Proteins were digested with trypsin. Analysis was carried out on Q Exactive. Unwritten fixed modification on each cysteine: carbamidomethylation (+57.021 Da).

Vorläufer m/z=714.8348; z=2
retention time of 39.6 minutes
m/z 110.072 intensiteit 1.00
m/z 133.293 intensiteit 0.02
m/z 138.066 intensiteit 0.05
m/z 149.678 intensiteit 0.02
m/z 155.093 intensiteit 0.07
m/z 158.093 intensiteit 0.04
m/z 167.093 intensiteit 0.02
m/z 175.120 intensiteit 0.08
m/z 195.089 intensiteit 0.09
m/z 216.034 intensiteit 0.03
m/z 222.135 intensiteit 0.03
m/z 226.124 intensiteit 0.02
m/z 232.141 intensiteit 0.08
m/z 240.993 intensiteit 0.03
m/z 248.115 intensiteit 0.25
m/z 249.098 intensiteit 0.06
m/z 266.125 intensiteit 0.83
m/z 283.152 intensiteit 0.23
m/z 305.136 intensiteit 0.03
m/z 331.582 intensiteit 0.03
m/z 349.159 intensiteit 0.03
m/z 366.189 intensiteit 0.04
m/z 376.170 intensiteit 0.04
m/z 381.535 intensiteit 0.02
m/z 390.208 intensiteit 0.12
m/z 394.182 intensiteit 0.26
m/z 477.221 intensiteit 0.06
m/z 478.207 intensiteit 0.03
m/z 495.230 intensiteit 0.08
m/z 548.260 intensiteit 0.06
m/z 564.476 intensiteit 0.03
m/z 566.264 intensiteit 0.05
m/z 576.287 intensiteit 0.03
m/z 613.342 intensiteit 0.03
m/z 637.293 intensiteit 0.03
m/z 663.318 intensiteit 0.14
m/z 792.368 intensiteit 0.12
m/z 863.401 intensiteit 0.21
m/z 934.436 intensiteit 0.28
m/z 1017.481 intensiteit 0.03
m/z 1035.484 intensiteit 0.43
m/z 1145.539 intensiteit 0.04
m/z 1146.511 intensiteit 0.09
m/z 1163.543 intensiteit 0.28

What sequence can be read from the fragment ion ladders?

The precursor has m/z 714.8348 and charge 2+, which gives a neutral mass of 1427.655 Da.

In the y series, reading runs from the C-terminus and begins at water plus a proton (19.018):
y1 175.120: +156.102 = R
y2 232.141: +57.021 = G
y4 390.208: +158.067 = a gap that could be A + S, or G + T
y5 576.287: +186.079 = W
y6 663.318: +87.031 = S
y7 792.368: +129.050 = E
y8 863.401: +71.033 = A
y9 934.436: +71.035 = A
y10 1035.484: +101.048 = T
y11 1163.543: +128.059 = Q
Spacing between the final y ion and MH+: 265.12 = a gap that could be H + Q

b series (read from the N-terminus; start 1.007, a proton):
b 266.125: +265.118 = a gap that could be H + Q
b 394.182: +128.057 = Q
b 495.230: +101.048 = T
b 566.264: +71.034 = A

Sequence with mass gaps: <265.118>QTAAESW<158.067>GR.

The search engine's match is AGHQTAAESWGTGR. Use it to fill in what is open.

265.118 Da is AGH, whose residues add up to 265.117.
158.067 Da is GT, whose residues add up to 158.069.
Its calculated mass is 1427.654 Da, and the precursor gives 1427.655.

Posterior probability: 0.99
Ion assignments:
175.120,y1
232.141,y2
390.208,y4
576.287,y5
663.318,y6
792.368,y7
863.401,y8
934.436,y9
1035.484,y10
1163.543,y11
266.125,b3
394.182,b4
495.230,b5
566.264,b6
158.093,y1-NH3
1017.481,y10-H2O
1145.539,y11-H2O
1146.511,y11-NH3
248.115,b3-H2O
376.170,b4-H2O
477.221,b5-H2O
478.207,b5-NH3
548.260,b6-H2O
366.189,a4
167.093,internal-GH-CO
195.089,internal-GH
110.072,imm. H